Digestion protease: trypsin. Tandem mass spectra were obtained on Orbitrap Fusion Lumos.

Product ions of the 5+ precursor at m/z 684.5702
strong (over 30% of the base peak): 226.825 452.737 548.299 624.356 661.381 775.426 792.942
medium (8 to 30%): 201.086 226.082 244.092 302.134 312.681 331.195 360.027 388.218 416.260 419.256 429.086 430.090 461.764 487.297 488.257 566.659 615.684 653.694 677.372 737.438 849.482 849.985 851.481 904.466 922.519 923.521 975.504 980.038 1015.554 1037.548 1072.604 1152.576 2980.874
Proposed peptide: [TMTpro]-NELNEAAETLANFLK[TMTpro]DDANIHAIQR - 99%
PTMs: a TMTpro tag on the N-terminus and a TMTpro tag on K15
Intensity explained: 74%
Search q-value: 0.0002
Identified fragments:
548.299	b2
661.381	b3
775.426	b4
624.356	y5
792.942	y11²⁺
923.521	y8 M+1
487.297	y4
1015.554	y15²⁺
922.519	y8
849.985	y12²⁺ M+1
419.256	b1
849.482	y12²⁺
244.092	internal NE
904.466	b5
677.372	y15³⁺
975.504	b6
1152.576	y10
980.038	y14²⁺
312.681	y5²⁺
851.481	y7
615.684	y13³⁺
201.086	internal EA
302.134	internal AET
1037.548	y9
566.659	y12³⁺
737.438	y6
653.694	y14³⁺
226.082	internal NE-H2O
416.260	y3
461.764	y8²⁺